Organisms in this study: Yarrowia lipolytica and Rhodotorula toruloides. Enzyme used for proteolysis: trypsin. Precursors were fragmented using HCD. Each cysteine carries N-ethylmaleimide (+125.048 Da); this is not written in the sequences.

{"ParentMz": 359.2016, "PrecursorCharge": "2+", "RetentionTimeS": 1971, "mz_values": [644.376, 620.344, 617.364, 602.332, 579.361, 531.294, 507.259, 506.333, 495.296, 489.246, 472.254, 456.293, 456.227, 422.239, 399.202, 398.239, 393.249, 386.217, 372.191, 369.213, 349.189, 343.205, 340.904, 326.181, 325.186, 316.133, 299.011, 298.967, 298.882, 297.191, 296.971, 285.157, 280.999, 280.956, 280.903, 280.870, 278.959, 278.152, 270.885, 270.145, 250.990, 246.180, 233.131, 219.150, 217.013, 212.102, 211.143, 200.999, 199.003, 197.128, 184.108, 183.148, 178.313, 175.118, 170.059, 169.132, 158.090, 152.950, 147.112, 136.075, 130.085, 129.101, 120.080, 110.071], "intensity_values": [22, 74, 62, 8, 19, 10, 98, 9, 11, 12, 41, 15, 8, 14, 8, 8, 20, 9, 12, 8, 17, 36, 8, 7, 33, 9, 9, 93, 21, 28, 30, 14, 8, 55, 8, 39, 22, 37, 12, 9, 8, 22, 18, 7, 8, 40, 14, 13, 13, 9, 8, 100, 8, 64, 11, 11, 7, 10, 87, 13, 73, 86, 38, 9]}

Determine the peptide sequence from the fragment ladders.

Precursor: m/z 359.2016; charge: 2+; neutral mass: 716.389 Da.

With water plus a proton (19.018) as the starting point, the y ladder from the C-terminus reads:
y1 147.112: +128.094 = K
y2 278.152: +131.040 = M
y3 349.189: +71.037 = A
y5 507.259: +158.070 = a gap that fits A + S, or G + T (order open)
y6 620.344: +113.085 = L/I
MH+ - last y ion: 97.05 = P

b ladder, starting at 1.007 for a proton, read from the N-terminus:
b2 211.143: +210.136 = a gap that fits L/I + P (order open)
b4 369.213: +158.070 = a gap that fits A + S, or G + T (order open)
The whole peptide (MH+ - H2O) lies 330.17 above the last b ion, matching a gap, left open

These steps get as far as PL{158.070}AMK, leaving the gaps open. L is written for L/I.

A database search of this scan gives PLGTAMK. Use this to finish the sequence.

Gap 158.070 -> GT (158.069)
Whole peptide: calculated 716.389 Da, measured 716.389.

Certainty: 98%
Interpreted peaks: 147.112 is y1 | 278.152 is y2 | 349.189 is y3 | 507.259 is y5 | 620.344 is y6 | 211.143 is b2 | 369.213 is b4 | 129.101 is y1-H2O | 130.085 is y1-NH3 | 489.246 is y5-H2O | 602.332 is y6-H2O | 422.239 is b5-H2O | 183.148 is a2